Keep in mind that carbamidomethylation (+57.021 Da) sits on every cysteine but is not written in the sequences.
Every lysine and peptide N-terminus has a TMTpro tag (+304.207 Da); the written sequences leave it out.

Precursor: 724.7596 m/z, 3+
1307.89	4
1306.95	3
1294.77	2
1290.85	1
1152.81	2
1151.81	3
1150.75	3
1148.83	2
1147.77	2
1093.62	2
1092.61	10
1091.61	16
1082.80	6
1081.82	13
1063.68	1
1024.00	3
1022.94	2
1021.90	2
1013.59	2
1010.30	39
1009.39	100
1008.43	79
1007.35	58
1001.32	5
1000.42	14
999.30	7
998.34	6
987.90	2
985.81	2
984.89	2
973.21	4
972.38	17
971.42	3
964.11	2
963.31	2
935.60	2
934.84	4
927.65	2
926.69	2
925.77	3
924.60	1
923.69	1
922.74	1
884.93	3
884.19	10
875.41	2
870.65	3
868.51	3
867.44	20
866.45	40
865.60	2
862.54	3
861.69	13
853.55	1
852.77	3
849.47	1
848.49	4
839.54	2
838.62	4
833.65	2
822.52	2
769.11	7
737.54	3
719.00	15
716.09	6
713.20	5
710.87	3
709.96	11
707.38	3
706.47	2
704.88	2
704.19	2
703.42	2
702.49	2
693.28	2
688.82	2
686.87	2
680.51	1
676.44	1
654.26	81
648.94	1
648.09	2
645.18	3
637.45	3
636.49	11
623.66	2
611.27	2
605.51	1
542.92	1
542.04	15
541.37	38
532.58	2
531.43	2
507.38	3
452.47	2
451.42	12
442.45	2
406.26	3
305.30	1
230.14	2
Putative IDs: {"TTETEPQPTKK": 0.99}
Mods: only the fixed ones; Calculated monoisotopic mass: 2171.2619 Da; Mass error: -2.3 ppm; Backbone bonds with an ion: 7 of 10; Protein match: 1-phosphatidylinositol 3-phosphate 5-kinase (PIKFYVE, Q9Y2I7); Location: 1729-1739; Observed mass: 2171.257 Da; Residues whose order the peaks leave open: P6-Q7, P8-K10
Annotation: b1 406.26; y1 451.42; y1 M+1 452.47; b2 507.38; y4^2 541.37; b3 or b9-H2O^2 636.49; y6^2 654.26; b4 737.54; y8^2 769.11; b5-H2O 848.49; b5-H2O M+1 849.47; b10^2 861.69; b5 866.45; b5 M+1 867.44; y10^2 884.19; y4 1081.82; y4 M+1 1082.80; b7 1091.61; b7 M+1 1092.61; y6 1306.95

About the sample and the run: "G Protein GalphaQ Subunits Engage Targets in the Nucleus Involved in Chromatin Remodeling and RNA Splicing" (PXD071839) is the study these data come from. The sample originates from Homo sapiens. Sample conditions: strain: HEK293A; material: cells; extract: streptavidin pulldown of biotinylated proteins; multiplexed conditions: Galphaq(Q209L)-TurboID, Galphaq(wild type)-TurboID, TurboID-CaaX control. Proteins were cut into peptides with trypsin. Mass spectrometer Orbitrap Fusion, fragmentation CID. Fragment masses are of low resolution, good to about 0.5 m/z.